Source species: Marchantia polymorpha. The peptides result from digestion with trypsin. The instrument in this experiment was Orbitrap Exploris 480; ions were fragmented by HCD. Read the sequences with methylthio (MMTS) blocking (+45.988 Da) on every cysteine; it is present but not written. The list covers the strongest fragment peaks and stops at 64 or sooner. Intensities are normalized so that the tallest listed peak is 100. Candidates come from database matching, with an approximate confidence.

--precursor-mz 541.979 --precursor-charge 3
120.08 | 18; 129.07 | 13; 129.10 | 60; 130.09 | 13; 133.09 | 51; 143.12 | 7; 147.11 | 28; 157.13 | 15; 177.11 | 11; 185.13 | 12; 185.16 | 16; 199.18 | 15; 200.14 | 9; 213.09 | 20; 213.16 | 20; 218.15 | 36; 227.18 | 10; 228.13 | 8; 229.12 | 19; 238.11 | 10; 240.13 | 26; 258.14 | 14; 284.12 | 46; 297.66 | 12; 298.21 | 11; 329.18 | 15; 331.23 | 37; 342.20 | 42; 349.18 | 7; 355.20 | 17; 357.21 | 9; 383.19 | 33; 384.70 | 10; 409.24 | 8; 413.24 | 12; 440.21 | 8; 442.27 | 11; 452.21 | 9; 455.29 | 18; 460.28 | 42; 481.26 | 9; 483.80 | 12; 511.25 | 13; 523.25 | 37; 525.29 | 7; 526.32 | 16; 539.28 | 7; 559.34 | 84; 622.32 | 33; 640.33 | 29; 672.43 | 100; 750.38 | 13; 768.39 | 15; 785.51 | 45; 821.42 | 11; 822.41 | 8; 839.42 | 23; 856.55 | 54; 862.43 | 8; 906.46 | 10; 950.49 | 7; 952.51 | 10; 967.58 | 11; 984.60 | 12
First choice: EKPDAVQALLVELAK, probability 99%
Chemical formula: C73H126N18O23
Matched intensity: 82%
Backbone bonds with an ion: 11 of 14
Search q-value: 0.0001
Organism: Marchantia polymorpha
Stretches of unproven order: E1-K2, D4-V6
Peak annotations: y1-H2O 129.10; y1-NH3 130.09; y1 147.11; internal-AL-CO 157.13; internal-AL 185.13; internal-LV-CO 185.16; internal-LL-CO 199.18; y2-H2O 200.14; internal-PD 213.09; internal-LV 213.16; y2 218.15; internal-LL 227.18; internal-VQ 228.13; internal-VE 229.12; b2-H2O 240.13; b2 258.14; internal-PDA 284.12; internal-ALL 298.21; y3 331.23; internal-LVE 342.20; b3 355.20; internal-PDAV 383.19; b7 2+ 384.70; internal-VELA 413.24; y4-H2O 442.27; b4-H2O 452.21; internal-LLVE 455.29; y4 460.28; y9-H2O 2+ 483.80; internal-PDAVQ 511.25; b5-H2O 523.25; y5 559.34; b6-H2O 622.32; b6 640.33; y6 672.43; b7-H2O 750.38; b7 768.39; y7 785.51; b8-H2O 821.42; b8 839.42; y8 856.55; b9 952.51; y9-NH3 967.58; y9 984.60